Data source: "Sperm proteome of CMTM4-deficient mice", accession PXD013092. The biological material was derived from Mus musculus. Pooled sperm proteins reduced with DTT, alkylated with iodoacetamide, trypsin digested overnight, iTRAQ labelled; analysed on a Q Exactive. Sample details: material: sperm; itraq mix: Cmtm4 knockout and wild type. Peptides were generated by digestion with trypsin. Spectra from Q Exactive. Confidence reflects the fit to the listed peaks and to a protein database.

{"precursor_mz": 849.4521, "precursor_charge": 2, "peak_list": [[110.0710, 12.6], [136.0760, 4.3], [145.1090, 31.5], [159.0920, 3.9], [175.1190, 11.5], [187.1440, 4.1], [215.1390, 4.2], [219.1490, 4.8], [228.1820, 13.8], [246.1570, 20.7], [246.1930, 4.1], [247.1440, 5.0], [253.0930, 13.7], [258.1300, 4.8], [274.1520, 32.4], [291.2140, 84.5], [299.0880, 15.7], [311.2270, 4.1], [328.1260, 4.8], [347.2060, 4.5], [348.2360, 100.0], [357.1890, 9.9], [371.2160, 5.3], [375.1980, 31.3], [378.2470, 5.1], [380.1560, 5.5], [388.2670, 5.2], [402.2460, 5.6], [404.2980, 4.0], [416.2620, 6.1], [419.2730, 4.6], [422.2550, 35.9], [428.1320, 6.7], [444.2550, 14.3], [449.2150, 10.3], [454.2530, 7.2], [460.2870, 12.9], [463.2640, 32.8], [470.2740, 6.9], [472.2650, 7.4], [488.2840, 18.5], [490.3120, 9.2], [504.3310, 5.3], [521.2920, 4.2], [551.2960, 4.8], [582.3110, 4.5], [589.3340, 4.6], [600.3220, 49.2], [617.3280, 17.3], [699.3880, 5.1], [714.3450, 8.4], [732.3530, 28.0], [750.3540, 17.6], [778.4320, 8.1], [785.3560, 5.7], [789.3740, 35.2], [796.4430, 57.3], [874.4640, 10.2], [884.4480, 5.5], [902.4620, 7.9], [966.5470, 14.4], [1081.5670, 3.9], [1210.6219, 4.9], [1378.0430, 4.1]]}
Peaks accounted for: 291.2140: y1, 348.2360: y2, 463.2640: y3, 600.3220: y4, 699.3880: y5, 796.4430: y6, 966.5470: y8, 1081.5670: y9, 1210.6219: y10, 274.1520: b1, 375.1980: b2, 488.2840: b3, 617.3280: b4, 732.3530: b5, 789.3740: b6, 902.4620: b7, 582.3110: y4-H2O, 778.4320: y6-H2O, 357.1890: b2-H2O, 470.2740: b3-H2O, 714.3450: b5-H2O, 884.4480: b7-H2O, 246.1570: a1, 347.2060: a2, 460.2870: a3, 589.3340: a4, 874.4640: a7, 187.1440: int(TL-CO), 215.1390: int(TL), 253.0930: int(HD), 449.2150: int(PVHD), 110.0710: imm(H), 145.1090: tag ion
ID: [iTRAQ4plex]-ETLEDGLPVHDGK[iTRAQ4plex] [confident]
PTMs: an iTRAQ 4-plex tag on the N-terminus and an iTRAQ 4-plex tag on K13; Intensity explained: 74%; Bonds covered: 12 of 12; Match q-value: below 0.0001; Taxon: Mus musculus